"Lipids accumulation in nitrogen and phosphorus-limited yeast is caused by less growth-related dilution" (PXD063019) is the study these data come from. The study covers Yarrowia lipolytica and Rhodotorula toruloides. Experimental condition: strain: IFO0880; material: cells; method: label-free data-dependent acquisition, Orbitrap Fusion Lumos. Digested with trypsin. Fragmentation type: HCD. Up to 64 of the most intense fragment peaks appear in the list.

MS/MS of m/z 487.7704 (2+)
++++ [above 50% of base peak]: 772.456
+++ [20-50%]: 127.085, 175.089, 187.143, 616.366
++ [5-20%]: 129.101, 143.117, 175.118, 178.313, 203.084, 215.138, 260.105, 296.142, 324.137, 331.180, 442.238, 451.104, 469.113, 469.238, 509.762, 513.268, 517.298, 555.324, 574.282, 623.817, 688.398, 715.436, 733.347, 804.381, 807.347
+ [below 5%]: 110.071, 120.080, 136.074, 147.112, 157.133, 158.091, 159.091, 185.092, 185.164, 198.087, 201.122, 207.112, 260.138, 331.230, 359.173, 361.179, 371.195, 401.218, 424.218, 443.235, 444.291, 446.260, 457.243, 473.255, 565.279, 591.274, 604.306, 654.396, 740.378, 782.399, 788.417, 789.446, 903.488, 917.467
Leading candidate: AMGVVADAIK [0.99]
Mass error: -0.4 ppm
Intensity explained: 46%
Cleavages seen: 8 of 9
Measured neutral mass: 973.526 Da
Residues whose order the peaks leave open: A8-I9
Fragment ions:
mz,ion
147.112,y1
331.230,y3
446.260,y4
517.298,y5
616.366,y6
715.436,y7
772.456,y8
903.488,y9
203.084,b2
260.105,b3
359.173,b4
129.101,y1-18
175.089,a2
331.180,a4